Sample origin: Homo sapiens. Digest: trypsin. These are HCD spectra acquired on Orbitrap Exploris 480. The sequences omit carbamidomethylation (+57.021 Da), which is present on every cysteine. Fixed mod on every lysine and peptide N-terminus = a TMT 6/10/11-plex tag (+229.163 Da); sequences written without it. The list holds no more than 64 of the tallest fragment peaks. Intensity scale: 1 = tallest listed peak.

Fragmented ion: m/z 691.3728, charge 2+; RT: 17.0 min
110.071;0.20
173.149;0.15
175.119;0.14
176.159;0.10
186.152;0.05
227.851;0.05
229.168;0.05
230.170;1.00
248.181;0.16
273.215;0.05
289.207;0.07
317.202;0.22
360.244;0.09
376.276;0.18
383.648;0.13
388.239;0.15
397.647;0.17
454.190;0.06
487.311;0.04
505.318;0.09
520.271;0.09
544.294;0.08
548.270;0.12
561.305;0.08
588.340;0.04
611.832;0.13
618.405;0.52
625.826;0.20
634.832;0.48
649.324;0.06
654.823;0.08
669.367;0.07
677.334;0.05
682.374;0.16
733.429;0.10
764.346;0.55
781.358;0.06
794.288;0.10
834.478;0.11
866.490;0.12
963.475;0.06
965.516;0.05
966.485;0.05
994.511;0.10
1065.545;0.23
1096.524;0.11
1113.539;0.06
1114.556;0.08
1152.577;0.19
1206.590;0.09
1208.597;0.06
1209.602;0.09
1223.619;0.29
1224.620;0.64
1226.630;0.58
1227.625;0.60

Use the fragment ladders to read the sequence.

The precursor ion at m/z 691.3728 carries charge 2+, so its neutral mass is 1380.731 Da.

y series from the C-terminal end, starting value H2O + H+ (19.018):
y(n) 618.405: +599.387 = an unresolved gap
y(n) 733.429: +115.024 = D
y(n) 834.478: +101.049 = T
y(n) 994.511: +160.033 = C(+57.02)
y(n) 1065.545: +71.034 = A
From the last y ion to the intact peptide (MH+): 316.19 = S with the terminal +229.16

b ions: N-terminus first, starting mass one proton (1.007):
b1 317.202: +316.195 = S with the terminal +229.16
b2 388.239: +71.037 = A
b3 548.270: +160.031 = C(+57.02)
b4 649.324: +101.054 = T
b5 764.346: +115.022 = D
How far from the last b ion to MH+ minus water? 599.38 = an unresolved gap

Sequence with mass gaps: SACTD{599.387}.

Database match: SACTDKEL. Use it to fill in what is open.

- K[+229.1629]EL: calculated 599.385, observed 599.387
Calculated mass 1380.732 Da; observed 1380.731 Da.

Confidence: 0.99
Marked peaks: 230.170 intact tag, 764.346 b5, 618.405 y3, 1065.545 y7, 317.202 b1, 625.826 b7(2+), 682.374 prec-H2O(2+), 388.239 b2, 548.270 b3, 834.478 y5, 733.429 y4, 994.511 y6, 360.244 a2, 520.271 a3, 561.305 b6(2+), 289.207 a1, 649.324 b4